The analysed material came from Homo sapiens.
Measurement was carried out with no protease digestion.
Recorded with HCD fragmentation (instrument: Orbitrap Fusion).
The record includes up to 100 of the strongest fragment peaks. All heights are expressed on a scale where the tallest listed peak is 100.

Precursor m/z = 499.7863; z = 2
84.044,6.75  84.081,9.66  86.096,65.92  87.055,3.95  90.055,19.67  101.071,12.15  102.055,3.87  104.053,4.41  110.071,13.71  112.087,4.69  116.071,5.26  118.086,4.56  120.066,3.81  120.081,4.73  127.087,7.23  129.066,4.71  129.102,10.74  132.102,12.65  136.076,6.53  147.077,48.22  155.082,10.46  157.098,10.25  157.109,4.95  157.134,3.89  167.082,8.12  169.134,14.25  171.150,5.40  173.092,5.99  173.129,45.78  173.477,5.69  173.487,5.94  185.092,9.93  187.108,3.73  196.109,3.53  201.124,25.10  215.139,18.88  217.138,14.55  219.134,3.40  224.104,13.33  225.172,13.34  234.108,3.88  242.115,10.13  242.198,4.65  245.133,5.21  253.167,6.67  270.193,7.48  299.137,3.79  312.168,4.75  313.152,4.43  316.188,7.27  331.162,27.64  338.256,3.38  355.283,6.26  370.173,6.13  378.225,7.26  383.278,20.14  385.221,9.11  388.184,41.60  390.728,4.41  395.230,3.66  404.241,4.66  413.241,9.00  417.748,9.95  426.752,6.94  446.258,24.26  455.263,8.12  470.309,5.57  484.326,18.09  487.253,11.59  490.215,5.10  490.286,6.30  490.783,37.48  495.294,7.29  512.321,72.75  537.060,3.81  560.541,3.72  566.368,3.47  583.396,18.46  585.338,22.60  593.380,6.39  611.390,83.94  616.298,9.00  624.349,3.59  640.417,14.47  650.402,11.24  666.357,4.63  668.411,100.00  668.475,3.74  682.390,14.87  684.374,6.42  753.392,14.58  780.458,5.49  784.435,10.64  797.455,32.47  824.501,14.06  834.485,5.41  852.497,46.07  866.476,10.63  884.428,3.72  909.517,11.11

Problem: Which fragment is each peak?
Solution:
mz,ion
90.055,y1 +A
147.077,y2 +G
234.108,y3 +S
331.162,y4 +P
388.184,y5 +G
487.253,y6 +V
616.298,y7 +E
270.193,b2 +RL
383.278,b3 +I
512.321,b4 +E
611.390,b5 +V
668.411,b6 +G
852.497,b8 +PS
426.752,b8^2
909.517,b9 +G
455.263,b9^2
129.066,y2-H2O
313.152,y4-H2O
370.173,y5-H2O
253.167,b2-NH3
495.294,b4-NH3
593.380,b5-H2O
650.402,b6-H2O
834.485,b8-H2O
417.748,b8-H2O^2
446.258,b9-H2O^2
242.198,a2
355.283,a3
484.326,a4
583.396,a5
640.417,a6
824.501,a8
490.783,parent-H2O^2
127.087,int. GP-CO
129.102,int. VG-CO
155.082,int. GP
157.098,int. VG
167.082,int. PS-H2O
185.092,int. PS
224.104,int. GPS-H2O
242.115,int. GPS
299.137,int. GPSG
84.044,E-H2O immonium
86.096,L/I immonium
102.055,E immonium
112.087,R-NH3 immonium

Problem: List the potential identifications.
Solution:
1. RLIEVGPSGA, probability 99%
Looks chimeric with: TVIRDPPSI (2+, m/z 499.29): y1 132.102, b2 201.124, y2 219.134, y3 316.188, y4 413.241, b4 470.309, b5 585.338, b6 682.390, y6 684.374, y7 797.455, b8 866.476